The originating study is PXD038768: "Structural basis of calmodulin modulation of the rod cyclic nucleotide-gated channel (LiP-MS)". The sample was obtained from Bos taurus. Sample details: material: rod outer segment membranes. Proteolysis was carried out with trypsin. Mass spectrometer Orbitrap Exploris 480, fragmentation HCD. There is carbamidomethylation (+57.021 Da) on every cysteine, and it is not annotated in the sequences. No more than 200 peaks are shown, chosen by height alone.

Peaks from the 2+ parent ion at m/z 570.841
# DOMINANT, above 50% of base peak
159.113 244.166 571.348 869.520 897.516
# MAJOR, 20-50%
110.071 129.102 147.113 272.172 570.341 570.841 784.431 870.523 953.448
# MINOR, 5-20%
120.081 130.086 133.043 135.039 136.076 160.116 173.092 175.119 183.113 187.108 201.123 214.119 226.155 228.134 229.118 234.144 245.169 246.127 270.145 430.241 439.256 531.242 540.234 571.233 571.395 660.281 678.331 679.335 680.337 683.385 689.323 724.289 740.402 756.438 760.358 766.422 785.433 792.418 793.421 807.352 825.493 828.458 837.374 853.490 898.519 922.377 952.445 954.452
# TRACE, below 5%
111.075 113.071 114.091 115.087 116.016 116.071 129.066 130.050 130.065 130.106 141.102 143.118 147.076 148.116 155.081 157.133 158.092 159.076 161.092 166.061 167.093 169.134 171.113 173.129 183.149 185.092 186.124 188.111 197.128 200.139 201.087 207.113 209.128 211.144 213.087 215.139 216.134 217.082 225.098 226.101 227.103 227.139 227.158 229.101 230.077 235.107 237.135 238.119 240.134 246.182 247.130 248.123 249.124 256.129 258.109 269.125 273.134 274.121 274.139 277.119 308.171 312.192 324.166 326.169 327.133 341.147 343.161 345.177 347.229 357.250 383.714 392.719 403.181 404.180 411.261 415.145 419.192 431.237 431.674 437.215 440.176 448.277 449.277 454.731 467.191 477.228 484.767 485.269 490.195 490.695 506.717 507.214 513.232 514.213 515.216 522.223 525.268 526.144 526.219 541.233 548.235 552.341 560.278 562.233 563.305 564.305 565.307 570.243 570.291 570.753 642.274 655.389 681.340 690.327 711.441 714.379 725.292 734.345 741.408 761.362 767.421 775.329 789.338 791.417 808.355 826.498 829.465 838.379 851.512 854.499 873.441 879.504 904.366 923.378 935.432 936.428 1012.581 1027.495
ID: SSVRPGVTIPK (98%)
Matched intensity: 38%
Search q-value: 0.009
Protein's organism: Bos taurus
Observed mass: 1139.667 Da
Annotation:
129.102  y1-H2O
130.086  y1-NH3
147.076  a2
147.113  y1
148.116  y1 M+1
226.155  y2-H2O
227.139  y2-NH3
227.158  y2-H2O M+1
244.166  y2
245.169  y2 M+1
256.129  b3-H2O
274.139  b3
312.192  internal-TIP
357.250  y3
383.714  b8-H2O 2+
392.719  b8 2+
411.261  internal-VTIP
430.241  b4
570.841  precursor 2+
655.389  a7
683.385  b7
711.441  y7
756.438  a8
766.422  b8-H2O
767.421  b8-H2O M+1
784.431  b8
785.433  b8 M+1
869.520  a9
870.523  a9 M+1
879.504  b9-H2O
897.516  b9
898.519  b9 M+1